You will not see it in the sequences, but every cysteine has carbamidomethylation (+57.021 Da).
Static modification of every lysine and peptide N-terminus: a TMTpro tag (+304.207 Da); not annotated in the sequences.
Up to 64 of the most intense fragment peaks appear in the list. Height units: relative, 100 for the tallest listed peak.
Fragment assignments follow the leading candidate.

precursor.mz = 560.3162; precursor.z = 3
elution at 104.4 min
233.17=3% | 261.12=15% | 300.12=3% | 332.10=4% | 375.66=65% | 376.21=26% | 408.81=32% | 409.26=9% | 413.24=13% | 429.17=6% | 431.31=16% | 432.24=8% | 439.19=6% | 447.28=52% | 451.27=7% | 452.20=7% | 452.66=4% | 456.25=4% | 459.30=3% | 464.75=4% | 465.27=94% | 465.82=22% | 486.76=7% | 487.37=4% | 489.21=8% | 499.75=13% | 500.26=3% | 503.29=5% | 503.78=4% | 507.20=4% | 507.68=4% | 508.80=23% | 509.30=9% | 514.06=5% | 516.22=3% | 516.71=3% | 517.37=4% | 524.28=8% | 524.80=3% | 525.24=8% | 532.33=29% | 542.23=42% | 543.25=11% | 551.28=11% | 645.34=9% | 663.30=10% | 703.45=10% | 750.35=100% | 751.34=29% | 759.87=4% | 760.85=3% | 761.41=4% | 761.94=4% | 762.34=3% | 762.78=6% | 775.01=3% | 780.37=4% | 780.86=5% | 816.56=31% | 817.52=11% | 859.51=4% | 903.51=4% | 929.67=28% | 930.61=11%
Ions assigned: y6 = 750.35, b6++ = 465.27, y6++ = 375.66, a2 = 447.28, b5++ = 408.81, b5 = 816.56, y6 isotope = 751.34, b6 = 929.67, b5 isotope = 817.52, b6 isotope = 930.61, b4 = 703.45, y4 = 524.28, y4-NH3 = 507.20
Hits:
1. GLLDLLPEFDSR, probable, 90%
Theoretical neutral mass: 1677.9262 Da; Mass error: +0.3 ppm; Explained intensity: 53%; Source protein: Uncharacterized protein (KY5_3950, A0A291QBM5); Location: 54-65; Precursor neutral mass: 1677.927 Da

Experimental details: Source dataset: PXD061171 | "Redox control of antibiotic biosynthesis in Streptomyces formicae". Source organism: Streptomyces formicae. Experimental condition: material: whole-cell biomass; medium: SFM agar; time: 5 days growth. Digest: trypsin. Acquired on Orbitrap Eclipse with CID. Expect fragment mass errors of up to 0.5 m/z.